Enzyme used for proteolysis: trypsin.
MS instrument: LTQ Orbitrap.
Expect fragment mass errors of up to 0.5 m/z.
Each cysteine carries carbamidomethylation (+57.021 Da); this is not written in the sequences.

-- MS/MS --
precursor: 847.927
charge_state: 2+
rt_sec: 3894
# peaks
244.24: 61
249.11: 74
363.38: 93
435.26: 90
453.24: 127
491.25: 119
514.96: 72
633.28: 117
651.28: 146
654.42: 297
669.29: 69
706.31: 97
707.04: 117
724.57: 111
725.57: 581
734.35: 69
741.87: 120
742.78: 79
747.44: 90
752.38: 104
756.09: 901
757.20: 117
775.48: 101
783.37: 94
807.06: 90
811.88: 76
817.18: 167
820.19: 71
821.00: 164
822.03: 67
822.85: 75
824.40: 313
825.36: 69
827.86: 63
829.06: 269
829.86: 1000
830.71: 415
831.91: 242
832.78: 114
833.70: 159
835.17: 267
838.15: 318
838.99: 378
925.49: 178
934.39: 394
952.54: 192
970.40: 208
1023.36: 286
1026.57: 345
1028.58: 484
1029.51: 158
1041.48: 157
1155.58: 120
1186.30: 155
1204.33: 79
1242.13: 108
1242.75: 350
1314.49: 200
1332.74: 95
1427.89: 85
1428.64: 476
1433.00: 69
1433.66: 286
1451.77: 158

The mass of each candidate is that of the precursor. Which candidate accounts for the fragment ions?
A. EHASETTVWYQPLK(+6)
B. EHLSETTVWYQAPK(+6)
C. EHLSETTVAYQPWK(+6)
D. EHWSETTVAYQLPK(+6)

(D)
Series b and y, matched ions: 9 for A, 2 for B, 2 for C and 17 for D.

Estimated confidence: 99%
Assigned peaks: 249.11 [b2-H2O+], 363.38 [y3+], 435.26 [b3-H2O+], 453.24 [b3+], 491.25 [y4+], 651.28 [b5-H2O+], 654.42 [y5+], 669.29 [b5+], 725.57 [y6+], 752.38 [b6-H2O+], 783.37 [y13++], 824.40 [y7+], 825.36 [y7+ M+1], 838.99 [precursor-H2O++], 925.49 [y8+], 952.54 [b8-H2O+], 970.40 [b8+], 1023.36 [b9-H2O+], 1026.57 [y9+], 1041.48 [b9+], 1155.58 [y10+], 1204.33 [b10+], 1242.75 [y11+], 1314.49 [b11-H2O+], 1332.74 [b11+], 1428.64 [y12+]